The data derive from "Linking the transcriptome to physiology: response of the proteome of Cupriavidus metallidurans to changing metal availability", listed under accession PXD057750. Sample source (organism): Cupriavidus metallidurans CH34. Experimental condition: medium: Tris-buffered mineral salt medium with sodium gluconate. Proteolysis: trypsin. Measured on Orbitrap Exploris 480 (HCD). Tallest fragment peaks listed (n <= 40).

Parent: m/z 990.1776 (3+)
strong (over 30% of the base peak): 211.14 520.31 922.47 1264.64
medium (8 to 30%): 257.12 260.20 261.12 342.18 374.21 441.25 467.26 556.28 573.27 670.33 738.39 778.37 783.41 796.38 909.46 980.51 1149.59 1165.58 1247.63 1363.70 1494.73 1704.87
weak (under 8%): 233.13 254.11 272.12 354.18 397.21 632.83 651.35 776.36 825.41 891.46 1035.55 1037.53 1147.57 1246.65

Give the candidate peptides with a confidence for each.
GAGPALN[Deamidated]DVLAGQVPIMVDNLPSSMPYIK
P(correct): 0.95

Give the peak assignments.
922.47 [y8], 520.31 [y4], 1264.64 [b14], 211.14 [internal-PI], 342.18 [internal-PIM], 261.12 [internal-PY], 1165.58 [b13], 556.28 [internal-PIMVD], 909.46 [b10], 1704.87 [b18], 796.38 [b9], 980.51 [b11], 260.20 [y2], 1363.70 [y12], 1149.59 [y10], 1494.73 [y13], 670.33 [internal-PIMVDN], 257.12 [internal-AGQ], 778.37 [b9-H2O], 374.21 [internal-PYI], 467.26 [b6], 441.25 [internal-VPIM], 1247.63 [b14-NH3], 738.39 [y6], 1035.55 [y9], 651.35 [y5], 1246.65 [b14-H2O], 825.41 [y7], 1037.53 [b12], 354.18 [b5], 891.46 [b10-H2O], 1147.57 [b13-H2O], 233.13 [internal-PY-CO], 254.11 [internal-PSS-H2O], 397.21 [internal-PALN[Deamidated]], 272.12 [internal-PSS]

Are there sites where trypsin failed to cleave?
It has none.

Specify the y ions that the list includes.
y2, y4, y5, y6, y7, y8, y9, y10, y12 and y13.

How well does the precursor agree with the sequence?
Taking 990.1768 as the calculated m/z, the error equals +0.8 ppm.

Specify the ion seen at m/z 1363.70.
The peak at m/z 1363.70 belongs to y12, i.e. the last 12 residues (VDNLPSSMPYIK), charge 1+.